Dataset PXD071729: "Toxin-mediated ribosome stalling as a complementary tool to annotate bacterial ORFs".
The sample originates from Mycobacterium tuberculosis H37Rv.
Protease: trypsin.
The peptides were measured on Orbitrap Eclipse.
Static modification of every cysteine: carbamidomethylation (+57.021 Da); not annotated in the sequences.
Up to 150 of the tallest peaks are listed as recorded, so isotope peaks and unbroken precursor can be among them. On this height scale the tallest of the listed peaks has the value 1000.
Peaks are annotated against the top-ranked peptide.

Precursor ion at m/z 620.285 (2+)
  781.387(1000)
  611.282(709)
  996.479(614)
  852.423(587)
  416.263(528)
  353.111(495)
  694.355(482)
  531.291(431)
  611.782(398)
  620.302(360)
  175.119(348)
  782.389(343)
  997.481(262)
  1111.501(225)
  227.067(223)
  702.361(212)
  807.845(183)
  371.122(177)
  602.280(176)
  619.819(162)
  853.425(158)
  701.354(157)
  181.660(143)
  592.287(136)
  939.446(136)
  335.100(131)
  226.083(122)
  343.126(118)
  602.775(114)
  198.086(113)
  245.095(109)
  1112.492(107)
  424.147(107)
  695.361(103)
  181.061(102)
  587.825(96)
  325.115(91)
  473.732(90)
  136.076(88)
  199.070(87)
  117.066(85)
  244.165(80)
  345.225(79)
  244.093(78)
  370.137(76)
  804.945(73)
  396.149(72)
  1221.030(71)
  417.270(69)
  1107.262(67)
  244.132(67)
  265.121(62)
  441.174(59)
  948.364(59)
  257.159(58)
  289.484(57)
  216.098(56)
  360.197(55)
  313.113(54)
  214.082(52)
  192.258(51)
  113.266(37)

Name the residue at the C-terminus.
R, arginine.

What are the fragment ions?
Y immonium at 136.08; y1 at 175.12; a2 at 216.10; b2-H2O at 226.08; b2-NH3 at 227.07; b2 at 244.09; y2-NH3 at 257.16; y3 at 345.23; b4-H2O at 370.14; b4-NH3 at 371.12; y4 at 416.26; y4 isotope at 417.27; b5-H2O at 441.17; y5 at 531.29; precursor-H2O²⁺ at 611.28; precursor-H2O²⁺ isotope at 611.78; y6 at 694.36; y6 isotope at 695.36; y7 at 781.39; y7 isotope at 782.39; y8 at 852.42; y8 isotope at 853.43; y9 at 939.45; b10-H2O at 948.36; y10 at 996.48; y10 isotope at 997.48; y11 at 1111.50

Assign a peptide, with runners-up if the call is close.
QDGSASYDAAVR
Probability correct: 99%

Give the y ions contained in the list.
y1, y3, y4, y5, y6, y7, y8, y9, y10 and y11.